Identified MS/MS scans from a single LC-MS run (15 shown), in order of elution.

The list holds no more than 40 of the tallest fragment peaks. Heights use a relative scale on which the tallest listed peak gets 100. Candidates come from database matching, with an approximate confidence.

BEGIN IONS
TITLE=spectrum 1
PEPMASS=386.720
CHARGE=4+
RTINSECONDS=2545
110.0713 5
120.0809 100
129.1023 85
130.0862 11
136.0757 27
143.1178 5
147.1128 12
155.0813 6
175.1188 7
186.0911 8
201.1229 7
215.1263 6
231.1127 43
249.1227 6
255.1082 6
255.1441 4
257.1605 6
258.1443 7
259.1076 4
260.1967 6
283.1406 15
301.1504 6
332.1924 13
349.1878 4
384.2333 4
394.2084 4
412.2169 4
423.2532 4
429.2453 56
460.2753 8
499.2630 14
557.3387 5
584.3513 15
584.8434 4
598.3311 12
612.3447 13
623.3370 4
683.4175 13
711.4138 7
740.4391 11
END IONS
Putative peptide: EFVDRLNLKPGQK 0.99
Bond coverage: 6 of 12
Fragment assignments:
| m/z | ion |
|---|---|
| 120.0809 | imm. F |
| 129.1023 | y(1)-H2O |
| 130.0862 | y(1)-NH3 |
| 147.1128 | y(1) |
| 155.0813 | internal PG |
| 215.1263 | y(4)++ |
| 249.1227 | a(2) |
| 257.1605 | y(2)-H2O |
| 258.1443 | y(2)-NH3 |
| 259.1076 | b(2)-H2O |
| 283.1406 | internal PGQ |
| 332.1924 | y(3) |
| 384.2333 | internal RLN |
| 412.2169 | y(4)-NH3 |
| 423.2532 | y(11)+++ |
| 429.2453 | y(4) |
| 499.2630 | internal DRLN |
| 557.3387 | y(5) |
| 584.8434 | y(10)++ |
| 598.3311 | b(10)-NH3++ |

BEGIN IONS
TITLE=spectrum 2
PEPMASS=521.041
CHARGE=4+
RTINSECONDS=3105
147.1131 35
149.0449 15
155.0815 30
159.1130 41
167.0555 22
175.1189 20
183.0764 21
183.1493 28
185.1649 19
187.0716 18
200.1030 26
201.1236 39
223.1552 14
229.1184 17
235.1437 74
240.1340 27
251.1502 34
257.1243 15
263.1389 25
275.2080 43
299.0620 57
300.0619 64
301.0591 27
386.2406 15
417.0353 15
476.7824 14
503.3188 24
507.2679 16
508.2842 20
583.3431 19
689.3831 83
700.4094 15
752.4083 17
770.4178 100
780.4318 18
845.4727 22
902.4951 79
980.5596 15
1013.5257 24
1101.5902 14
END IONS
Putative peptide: YVIHTVGPIAQGGVGEVEKK 0.90
Bond coverage: 9 of 19
Fragment assignments:
| m/z | ion |
|---|---|
| 147.1131 | y(1) |
| 155.0815 | internal GP |
| 187.0716 | internal GE |
| 200.1030 | internal AQ |
| 201.1236 | internal TV |
| 223.1552 | internal IH-CO |
| 229.1184 | internal EV |
| 235.1437 | a(2) |
| 251.1502 | internal IH |
| 257.1243 | internal AQG |
| 263.1389 | b(2) |
| 275.2080 | y(2) |
| 386.2406 | y(3)-H2O |
| 503.3188 | y(4) |
| 507.2679 | y(10)-NH3++ |
| 689.3831 | y(6) |
| 752.4083 | b(7)-H2O |
| 770.4178 | b(7) |
| 845.4727 | y(8) |
| 902.4951 | y(9) |
| 980.5596 | b(9) |
| 1013.5257 | y(10)-NH3 |
| 1101.5902 | y(11) |

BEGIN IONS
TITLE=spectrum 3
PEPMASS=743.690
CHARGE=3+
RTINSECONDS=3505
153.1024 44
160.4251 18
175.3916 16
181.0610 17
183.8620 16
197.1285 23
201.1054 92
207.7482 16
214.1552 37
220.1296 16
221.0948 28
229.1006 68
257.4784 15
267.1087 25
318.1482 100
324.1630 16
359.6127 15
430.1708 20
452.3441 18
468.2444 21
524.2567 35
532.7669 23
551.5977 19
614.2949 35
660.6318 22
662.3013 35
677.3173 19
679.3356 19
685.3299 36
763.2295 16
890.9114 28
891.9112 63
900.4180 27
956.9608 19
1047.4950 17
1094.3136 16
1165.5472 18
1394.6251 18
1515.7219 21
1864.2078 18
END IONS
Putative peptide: QIYHHVTGQYAAYHELPMA 0.90
Bond coverage: 6 of 18
Fragment assignments:
| m/z | ion |
|---|---|
| 214.1552 | a(2) |
| 221.0948 | y(2) |
| 318.1482 | y(3) |
| 430.1708 | internal YHE |
| 524.2567 | b(4)-H2O |
| 532.7669 | b(9)++ |
| 614.2949 | b(10)++ |
| 662.3013 | b(5)-NH3 |
| 679.3356 | b(5) |
| 685.3299 | b(12)++ |
| 890.9114 | b(15)-H2O++ |
| 1047.4950 | b(9)-NH3 |
| 1165.5472 | y(10) |
| 1515.7219 | b(13)-NH3 |

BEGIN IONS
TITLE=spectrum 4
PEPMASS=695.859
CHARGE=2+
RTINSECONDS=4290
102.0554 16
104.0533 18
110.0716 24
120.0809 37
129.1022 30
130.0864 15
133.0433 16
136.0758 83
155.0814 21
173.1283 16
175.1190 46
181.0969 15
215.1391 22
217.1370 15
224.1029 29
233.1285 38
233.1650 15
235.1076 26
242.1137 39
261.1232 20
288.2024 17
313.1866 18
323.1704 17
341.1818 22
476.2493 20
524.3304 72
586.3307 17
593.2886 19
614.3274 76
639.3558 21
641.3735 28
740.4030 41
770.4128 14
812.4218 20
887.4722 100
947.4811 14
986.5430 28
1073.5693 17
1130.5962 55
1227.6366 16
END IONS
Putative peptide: YPGSVFTDHVLR 0.99
Bond coverage: 10 of 11
Fragment assignments:
| m/z | ion |
|---|---|
| 110.0716 | imm. H |
| 120.0809 | imm. F |
| 136.0758 | imm. Y |
| 155.0814 | internal PG |
| 175.1190 | y(1) |
| 224.1029 | internal PGS-H2O |
| 233.1285 | a(2) |
| 242.1137 | internal PGS |
| 261.1232 | b(2) |
| 288.2024 | y(2) |
| 341.1818 | internal PGSV |
| 524.3304 | y(4) |
| 614.3274 | y(11)++ |
| 639.3558 | y(5) |
| 740.4030 | y(6) |
| 887.4722 | y(7) |
| 986.5430 | y(8) |
| 1073.5693 | y(9) |
| 1130.5962 | y(10) |
| 1227.6366 | y(11) |

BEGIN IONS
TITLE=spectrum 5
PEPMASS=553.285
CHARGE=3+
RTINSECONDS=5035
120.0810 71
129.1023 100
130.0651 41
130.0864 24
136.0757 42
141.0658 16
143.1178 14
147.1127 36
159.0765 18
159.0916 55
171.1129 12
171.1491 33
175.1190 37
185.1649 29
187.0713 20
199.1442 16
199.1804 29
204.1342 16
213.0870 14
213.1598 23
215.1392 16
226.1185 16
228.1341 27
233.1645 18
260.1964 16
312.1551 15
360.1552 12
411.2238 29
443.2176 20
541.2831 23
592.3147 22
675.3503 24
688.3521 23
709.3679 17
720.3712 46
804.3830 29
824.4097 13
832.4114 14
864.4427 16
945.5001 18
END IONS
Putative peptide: LNINNWVENQTQGK 0.90
Bond coverage: 4 of 13
Fragment assignments:
| m/z | ion |
|---|---|
| 129.1023 | y(1)-H2O |
| 130.0864 | y(1)-NH3 |
| 147.1127 | y(1) |
| 159.0916 | imm. W |
| 204.1342 | y(2) |
| 228.1341 | b(2) |
| 804.3830 | y(7) |

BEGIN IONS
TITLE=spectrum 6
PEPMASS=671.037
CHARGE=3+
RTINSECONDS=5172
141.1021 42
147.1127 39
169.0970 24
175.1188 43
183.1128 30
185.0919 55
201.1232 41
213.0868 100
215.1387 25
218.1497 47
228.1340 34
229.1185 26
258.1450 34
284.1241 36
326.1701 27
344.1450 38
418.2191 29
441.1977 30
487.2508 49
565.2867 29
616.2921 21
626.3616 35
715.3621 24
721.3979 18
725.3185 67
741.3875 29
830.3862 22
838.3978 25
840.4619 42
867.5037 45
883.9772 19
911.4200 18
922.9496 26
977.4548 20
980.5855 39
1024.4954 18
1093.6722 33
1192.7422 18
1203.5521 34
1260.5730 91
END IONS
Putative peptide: INFDNNTVILGGLKDHIK 0.90
Bond coverage: 6 of 17
Fragment assignments:
| m/z | ion |
|---|---|
| 147.1127 | y(1) |
| 228.1340 | b(2) |
| 867.5037 | y(8) |
| 883.9772 | y(16)-NH3++ |
| 980.5855 | y(9) |
| 1093.6722 | y(10) |
| 1192.7422 | y(11) |

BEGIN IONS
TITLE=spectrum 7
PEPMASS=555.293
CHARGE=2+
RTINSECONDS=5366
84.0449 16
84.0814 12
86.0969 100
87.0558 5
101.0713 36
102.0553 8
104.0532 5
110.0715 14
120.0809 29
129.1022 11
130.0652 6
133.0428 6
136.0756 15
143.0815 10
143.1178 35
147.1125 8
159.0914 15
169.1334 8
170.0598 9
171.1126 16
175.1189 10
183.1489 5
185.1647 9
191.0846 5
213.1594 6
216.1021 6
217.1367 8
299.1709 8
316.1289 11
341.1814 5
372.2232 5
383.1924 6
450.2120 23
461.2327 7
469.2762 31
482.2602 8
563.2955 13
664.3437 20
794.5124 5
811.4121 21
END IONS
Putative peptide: GLQFTLGMSR 0.99
Bond coverage: 6 of 9
Fragment assignments:
| m/z | ion |
|---|---|
| 84.0449 | imm. Q-NH3 |
| 86.0969 | imm. L/I |
| 101.0713 | imm. Q |
| 104.0532 | imm. M |
| 120.0809 | imm. F |
| 143.1178 | a(2) |
| 171.1126 | b(2) |
| 175.1189 | y(1) |
| 299.1709 | b(3) |
| 450.2120 | y(4) |
| 461.2327 | y(8)-H2O++ |
| 563.2955 | y(5) |
| 664.3437 | y(6) |
| 811.4121 | y(7) |

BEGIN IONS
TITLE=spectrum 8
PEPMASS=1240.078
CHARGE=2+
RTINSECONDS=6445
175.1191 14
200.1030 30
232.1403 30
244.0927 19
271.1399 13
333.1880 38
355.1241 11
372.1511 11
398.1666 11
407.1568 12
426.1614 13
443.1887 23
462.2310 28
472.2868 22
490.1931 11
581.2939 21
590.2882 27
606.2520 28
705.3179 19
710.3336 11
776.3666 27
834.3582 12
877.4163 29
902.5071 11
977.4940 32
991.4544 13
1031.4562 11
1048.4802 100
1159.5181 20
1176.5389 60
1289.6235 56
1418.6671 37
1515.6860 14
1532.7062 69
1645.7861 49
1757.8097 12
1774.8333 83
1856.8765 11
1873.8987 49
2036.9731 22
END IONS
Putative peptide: GDAQAYVELNELQGNTWQETGR 0.99
Bond coverage: 19 of 21
Fragment assignments:
| m/z | ion |
|---|---|
| 175.1191 | y(1) |
| 200.1030 | internal AQ |
| 232.1403 | y(2) |
| 244.0927 | b(3) |
| 271.1399 | internal AQA |
| 333.1880 | y(3) |
| 355.1241 | b(4)-NH3 |
| 372.1511 | b(4) |
| 426.1614 | b(5)-NH3 |
| 443.1887 | b(5) |
| 462.2310 | y(4) |
| 590.2882 | y(5) |
| 606.2520 | b(6) |
| 705.3179 | b(7) |
| 776.3666 | y(6) |
| 834.3582 | b(8) |
| 877.4163 | y(7) |
| 991.4544 | y(8) |
| 1031.4562 | y(9)-NH3 |
| 1048.4802 | y(9) |
| 1159.5181 | y(10)-NH3 |
| 1176.5389 | y(10) |
| 1289.6235 | y(11) |
| 1418.6671 | y(12) |
| 1515.6860 | y(13)-NH3 |
| 1532.7062 | y(13) |
| 1645.7861 | y(14) |
| 1757.8097 | y(15)-NH3 |
| 1774.8333 | y(15) |
| 1856.8765 | y(16)-NH3 |
| 1873.8987 | y(16) |
| 2036.9731 | y(17) |

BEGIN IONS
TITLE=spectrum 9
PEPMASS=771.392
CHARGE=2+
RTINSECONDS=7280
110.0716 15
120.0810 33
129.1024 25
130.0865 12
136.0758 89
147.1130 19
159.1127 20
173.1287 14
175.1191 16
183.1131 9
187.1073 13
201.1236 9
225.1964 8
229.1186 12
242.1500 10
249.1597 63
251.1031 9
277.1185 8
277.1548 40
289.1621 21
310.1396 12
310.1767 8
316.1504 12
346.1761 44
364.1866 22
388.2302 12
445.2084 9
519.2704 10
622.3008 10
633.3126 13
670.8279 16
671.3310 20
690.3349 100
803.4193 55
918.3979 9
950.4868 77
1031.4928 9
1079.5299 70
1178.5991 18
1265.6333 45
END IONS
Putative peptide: LYSVEFLGNMVGGR 0.99
Bond coverage: 11 of 13
Fragment assignments:
| m/z | ion |
|---|---|
| 120.0810 | imm. F |
| 136.0758 | imm. Y |
| 159.1127 | internal SV-CO |
| 175.1191 | y(1) |
| 187.1073 | internal SV |
| 201.1236 | internal VE-CO |
| 229.1186 | internal VE |
| 249.1597 | a(2) |
| 251.1031 | internal YS |
| 277.1185 | internal EF |
| 277.1548 | b(2) |
| 289.1621 | y(3) |
| 316.1504 | internal SVE |
| 346.1761 | b(3)-H2O |
| 364.1866 | b(3) |
| 388.2302 | y(4) |
| 519.2704 | y(5) |
| 633.3126 | y(6) |
| 690.3349 | y(7) |
| 803.4193 | y(8) |
| 950.4868 | y(9) |
| 1079.5299 | y(10) |
| 1178.5991 | y(11) |
| 1265.6333 | y(12) |

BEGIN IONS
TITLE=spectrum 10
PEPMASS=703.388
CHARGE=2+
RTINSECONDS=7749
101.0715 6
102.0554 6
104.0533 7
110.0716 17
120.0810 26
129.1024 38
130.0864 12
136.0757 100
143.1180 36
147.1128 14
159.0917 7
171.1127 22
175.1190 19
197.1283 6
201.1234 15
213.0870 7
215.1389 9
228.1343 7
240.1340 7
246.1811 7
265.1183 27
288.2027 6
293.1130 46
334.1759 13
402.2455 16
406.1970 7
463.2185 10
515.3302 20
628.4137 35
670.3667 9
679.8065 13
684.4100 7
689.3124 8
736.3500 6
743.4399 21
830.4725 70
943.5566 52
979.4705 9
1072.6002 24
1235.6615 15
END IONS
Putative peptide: AVYELSDLINLR 0.99
Bond coverage: 10 of 11
Fragment assignments:
| m/z | ion |
|---|---|
| 102.0554 | imm. E |
| 136.0757 | imm. Y |
| 143.1180 | a(2) |
| 171.1127 | b(2) |
| 175.1190 | y(1) |
| 201.1234 | internal LS |
| 228.1343 | internal IN |
| 265.1183 | internal YE-CO |
| 288.2027 | y(2) |
| 293.1130 | internal YE |
| 334.1759 | b(3) |
| 402.2455 | y(3) |
| 406.1970 | internal YEL |
| 463.2185 | b(4) |
| 515.3302 | y(4) |
| 628.4137 | y(5) |
| 743.4399 | y(6) |
| 830.4725 | y(7) |
| 943.5566 | y(8) |
| 1072.6002 | y(9) |
| 1235.6615 | y(10) |

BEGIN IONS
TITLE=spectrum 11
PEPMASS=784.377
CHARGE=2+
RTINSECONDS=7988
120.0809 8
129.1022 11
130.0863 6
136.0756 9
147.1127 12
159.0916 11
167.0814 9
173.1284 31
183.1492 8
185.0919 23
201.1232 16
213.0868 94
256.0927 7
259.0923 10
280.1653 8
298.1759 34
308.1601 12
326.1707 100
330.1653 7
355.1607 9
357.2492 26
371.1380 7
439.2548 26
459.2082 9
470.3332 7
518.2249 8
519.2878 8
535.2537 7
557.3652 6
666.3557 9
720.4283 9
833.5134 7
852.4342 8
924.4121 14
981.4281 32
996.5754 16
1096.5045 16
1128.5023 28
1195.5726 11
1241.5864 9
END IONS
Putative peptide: EGSVVDEWFSLSGR 0.90
Bond coverage: 5 of 13
Fragment assignments:
| m/z | ion |
|---|---|
| 120.0809 | imm. F |
| 159.0916 | imm. W |
| 256.0927 | b(3)-H2O |
| 355.1607 | b(4)-H2O |
| 519.2878 | y(5) |
| 666.3557 | y(6) |
| 852.4342 | y(7) |
| 1096.5045 | y(9) |
| 1195.5726 | y(10) |

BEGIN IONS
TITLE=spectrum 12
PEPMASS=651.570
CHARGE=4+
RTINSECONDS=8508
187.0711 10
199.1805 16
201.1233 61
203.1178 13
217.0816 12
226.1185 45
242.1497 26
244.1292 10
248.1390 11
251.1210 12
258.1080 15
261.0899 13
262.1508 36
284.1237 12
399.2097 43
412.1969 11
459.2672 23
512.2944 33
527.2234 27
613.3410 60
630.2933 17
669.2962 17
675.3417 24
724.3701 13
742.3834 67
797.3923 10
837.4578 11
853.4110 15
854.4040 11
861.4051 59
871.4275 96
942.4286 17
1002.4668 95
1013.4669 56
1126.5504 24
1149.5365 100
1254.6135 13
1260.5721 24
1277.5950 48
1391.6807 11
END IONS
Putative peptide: SITDKPQWDAAIQFMEETLHSR 0.90
Bond coverage: 10 of 21
Fragment assignments:
| m/z | ion |
|---|---|
| 187.0711 | internal DA |
| 201.1233 | b(2) |
| 217.0816 | internal TD |
| 226.1185 | internal PQ |
| 242.1497 | internal IQ |
| 244.1292 | internal DK |
| 248.1390 | y(4)-NH3++ |
| 258.1080 | internal DAA |
| 261.0899 | internal ME |
| 262.1508 | y(2) |
| 399.2097 | y(3) |
| 412.1969 | internal PQW |
| 512.2944 | y(4) |
| 527.2234 | internal PQWD |
| 613.3410 | y(5) |
| 630.2933 | y(10)-H2O++ |
| 669.2962 | internal PQWDAA |
| 724.3701 | y(6)-H2O |
| 742.3834 | y(6) |
| 853.4110 | y(7)-H2O |
| 854.4040 | y(7)-NH3 |
| 871.4275 | y(7) |
| 1002.4668 | y(8) |
| 1149.5365 | y(9) |
| 1260.5721 | y(10)-NH3 |
| 1277.5950 | y(10) |
Probably mixed in: GPELLTM(+15.99)WFGESEANVR/3 at m/z 651.31, with b(3) 284.1237, y(4) 459.2672, y(6) 675.3417, y(8) 861.4051

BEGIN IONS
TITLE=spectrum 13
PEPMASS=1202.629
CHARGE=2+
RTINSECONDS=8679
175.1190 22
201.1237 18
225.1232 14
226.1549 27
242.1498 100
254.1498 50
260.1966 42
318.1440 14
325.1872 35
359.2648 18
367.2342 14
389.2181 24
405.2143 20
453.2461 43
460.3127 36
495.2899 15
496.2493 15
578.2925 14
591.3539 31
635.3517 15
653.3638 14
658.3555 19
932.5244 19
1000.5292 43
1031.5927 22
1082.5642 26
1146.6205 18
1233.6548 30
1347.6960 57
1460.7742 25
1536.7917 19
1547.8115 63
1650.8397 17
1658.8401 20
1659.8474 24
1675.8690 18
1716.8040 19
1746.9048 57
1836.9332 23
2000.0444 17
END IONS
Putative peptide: IQYPGVAQSINSDVNNLMTVLK 0.99
Bond coverage: 15 of 21
Fragment assignments:
| m/z | ion |
|---|---|
| 201.1237 | internal SI |
| 225.1232 | b(2)-NH3 |
| 242.1498 | b(2) |
| 254.1498 | internal PGV |
| 260.1966 | y(2) |
| 318.1440 | internal YPG |
| 325.1872 | internal PGVA |
| 359.2648 | y(3) |
| 405.2143 | b(3) |
| 453.2461 | internal PGVAQ |
| 460.3127 | y(4) |
| 591.3539 | y(5) |
| 658.3555 | b(6) |
| 932.5244 | y(8) |
| 1000.5292 | y(19)++ |
| 1031.5927 | y(9) |
| 1146.6205 | y(10) |
| 1233.6548 | y(11) |
| 1347.6960 | y(12) |
| 1460.7742 | y(13) |
| 1547.8115 | y(14) |
| 1658.8401 | y(15)-NH3 |
| 1659.8474 | y(15)-NH3 iso1 |
| 1675.8690 | y(15) |
| 1746.9048 | y(16) |
| 2000.0444 | y(19) |

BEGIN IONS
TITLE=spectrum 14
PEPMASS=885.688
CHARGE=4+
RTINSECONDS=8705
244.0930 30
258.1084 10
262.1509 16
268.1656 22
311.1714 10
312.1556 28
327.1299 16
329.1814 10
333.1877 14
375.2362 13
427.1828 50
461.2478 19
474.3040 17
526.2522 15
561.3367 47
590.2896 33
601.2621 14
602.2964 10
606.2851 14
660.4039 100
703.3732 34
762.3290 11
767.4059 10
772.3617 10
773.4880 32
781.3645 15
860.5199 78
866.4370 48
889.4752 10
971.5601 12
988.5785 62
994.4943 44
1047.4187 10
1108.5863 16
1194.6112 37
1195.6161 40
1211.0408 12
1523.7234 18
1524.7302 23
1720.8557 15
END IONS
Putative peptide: DQWDKVC(+57.02)DFTDATKPSTVQESLQSIVSVLSR 0.90
Bond coverage: 11 of 30
Fragment assignments:
| m/z | ion |
|---|---|
| 244.0930 | b(2) |
| 258.1084 | internal QE |
| 262.1509 | y(2) |
| 311.1714 | internal TVQ-H2O |
| 329.1814 | internal TVQ |
| 375.2362 | y(3) |
| 474.3040 | y(4) |
| 561.3367 | y(5) |
| 660.4039 | y(6) |
| 772.3617 | b(6) |
| 773.4880 | y(7) |
| 860.5199 | y(8) |
| 971.5601 | y(9)-NH3 |
| 988.5785 | y(9) |
| 1047.4187 | b(8) |
| 1211.0408 | b(21)-H2O++ |

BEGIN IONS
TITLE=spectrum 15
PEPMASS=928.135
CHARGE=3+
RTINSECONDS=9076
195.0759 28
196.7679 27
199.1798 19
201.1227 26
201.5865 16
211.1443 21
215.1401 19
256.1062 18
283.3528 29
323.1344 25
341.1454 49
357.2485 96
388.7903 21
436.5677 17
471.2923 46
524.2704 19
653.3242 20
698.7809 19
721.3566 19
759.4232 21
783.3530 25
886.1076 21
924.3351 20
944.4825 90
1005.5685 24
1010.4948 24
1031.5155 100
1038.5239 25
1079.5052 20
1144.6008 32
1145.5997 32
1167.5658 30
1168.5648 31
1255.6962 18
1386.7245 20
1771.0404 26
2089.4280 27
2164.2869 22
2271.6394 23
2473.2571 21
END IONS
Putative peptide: ETQPPETVQSWIELLSGETWNPLK 0.90
Bond coverage: 7 of 23
Fragment assignments:
| m/z | ion |
|---|---|
| 201.1227 | internal TV |
| 211.1443 | internal PL |
| 341.1454 | b(3)-H2O |
| 357.2485 | y(3) |
| 471.2923 | y(4) |
| 524.2704 | internal PPETV |
| 783.3530 | b(7) |
| 944.4825 | y(8) |
| 1031.5155 | y(9) |
| 1079.5052 | b(10)-H2O |
| 1144.6008 | y(10) |
| 1145.5997 | y(10) iso1 |
| 1386.7245 | y(12) |

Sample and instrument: Material from Dicentrarchus labrax was analysed. The sample: material: liver; time: 85 days of feeding. Protein cleavage by trypsin. What were the spectra measured on? Q Exactive.